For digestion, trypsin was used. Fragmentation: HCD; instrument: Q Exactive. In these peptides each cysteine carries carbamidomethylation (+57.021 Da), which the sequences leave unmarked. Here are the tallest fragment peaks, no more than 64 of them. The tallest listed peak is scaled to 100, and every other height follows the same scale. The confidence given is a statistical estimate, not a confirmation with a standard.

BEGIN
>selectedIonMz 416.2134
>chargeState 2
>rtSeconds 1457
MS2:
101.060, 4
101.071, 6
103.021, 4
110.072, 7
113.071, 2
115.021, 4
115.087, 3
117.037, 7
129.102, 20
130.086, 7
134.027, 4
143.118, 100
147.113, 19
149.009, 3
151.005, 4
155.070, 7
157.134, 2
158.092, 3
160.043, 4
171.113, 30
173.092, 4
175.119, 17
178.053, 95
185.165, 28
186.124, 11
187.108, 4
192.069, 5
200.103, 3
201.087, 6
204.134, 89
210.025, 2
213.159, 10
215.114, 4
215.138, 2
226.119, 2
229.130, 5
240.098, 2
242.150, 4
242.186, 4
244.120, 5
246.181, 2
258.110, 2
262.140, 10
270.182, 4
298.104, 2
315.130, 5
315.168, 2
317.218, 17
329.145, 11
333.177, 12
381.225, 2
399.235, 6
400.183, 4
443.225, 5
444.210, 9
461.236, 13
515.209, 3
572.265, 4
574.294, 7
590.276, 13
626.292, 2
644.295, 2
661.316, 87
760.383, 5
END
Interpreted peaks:
147.113 y1 +K
262.140 y2 +D
333.177 y3 +A
461.236 y4 +Q
590.276 y5 +E
661.316 y6 +A
760.383 y7 +V
171.113 b2 +AV
242.150 b3 +A
129.102 y1-H2O
130.086 y1-NH3
315.168 y3-H2O
443.225 y4-H2O
444.210 y4-NH3
572.265 y5-H2O
644.295 y6-NH3
143.118 a2
173.092 int AE-CO
200.103 int QA
201.087 int AE
240.098 int EQ-H2O
258.110 int EQ
315.130 int QAD
329.145 int AEQ
400.183 int AEQA
101.071 imm(Q)
Candidate: AVAEQADK
Posterior probability: 0.99
Modifications: none; Chemical formula: C34H58N10O14; Backbone bonds with an ion: 7 of 7; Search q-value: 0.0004